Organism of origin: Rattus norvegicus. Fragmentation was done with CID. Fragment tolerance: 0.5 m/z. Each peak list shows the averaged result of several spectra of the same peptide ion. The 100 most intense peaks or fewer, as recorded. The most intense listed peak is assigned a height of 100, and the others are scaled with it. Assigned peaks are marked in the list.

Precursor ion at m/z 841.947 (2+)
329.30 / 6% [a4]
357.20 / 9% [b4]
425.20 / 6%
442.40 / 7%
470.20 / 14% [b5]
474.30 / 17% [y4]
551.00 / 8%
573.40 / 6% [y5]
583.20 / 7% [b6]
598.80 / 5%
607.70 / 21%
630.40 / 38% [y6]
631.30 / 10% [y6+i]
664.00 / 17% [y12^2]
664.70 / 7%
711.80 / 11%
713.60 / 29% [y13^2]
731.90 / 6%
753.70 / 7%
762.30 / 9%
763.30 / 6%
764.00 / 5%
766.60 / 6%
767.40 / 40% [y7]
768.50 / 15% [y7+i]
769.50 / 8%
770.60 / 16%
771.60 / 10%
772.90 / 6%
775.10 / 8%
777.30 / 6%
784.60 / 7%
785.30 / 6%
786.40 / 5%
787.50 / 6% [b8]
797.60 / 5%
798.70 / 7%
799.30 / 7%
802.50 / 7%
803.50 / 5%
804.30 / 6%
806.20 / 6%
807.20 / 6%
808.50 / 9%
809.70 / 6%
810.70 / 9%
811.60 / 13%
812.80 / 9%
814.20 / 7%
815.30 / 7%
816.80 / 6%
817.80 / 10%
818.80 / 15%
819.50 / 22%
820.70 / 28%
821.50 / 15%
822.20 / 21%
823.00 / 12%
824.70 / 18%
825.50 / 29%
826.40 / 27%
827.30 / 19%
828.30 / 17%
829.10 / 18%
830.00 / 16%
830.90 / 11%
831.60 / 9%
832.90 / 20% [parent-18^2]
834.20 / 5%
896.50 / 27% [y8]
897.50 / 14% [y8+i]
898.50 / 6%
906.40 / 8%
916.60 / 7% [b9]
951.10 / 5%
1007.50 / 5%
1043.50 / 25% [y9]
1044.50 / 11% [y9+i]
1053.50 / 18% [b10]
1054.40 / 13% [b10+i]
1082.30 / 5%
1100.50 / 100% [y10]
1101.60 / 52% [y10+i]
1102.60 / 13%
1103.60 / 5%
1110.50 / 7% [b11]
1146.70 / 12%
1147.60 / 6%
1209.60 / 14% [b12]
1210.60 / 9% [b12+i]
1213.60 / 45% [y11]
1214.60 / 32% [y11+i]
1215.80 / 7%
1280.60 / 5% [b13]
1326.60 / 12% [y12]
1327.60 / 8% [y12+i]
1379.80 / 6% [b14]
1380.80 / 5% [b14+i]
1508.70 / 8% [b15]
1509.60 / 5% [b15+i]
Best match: AADVIIGFEHGVAVER
Assignment confidence: 0.99
Formula: C75H119N21O23
Intensity explained: 50%
Bond coverage: 13 of 15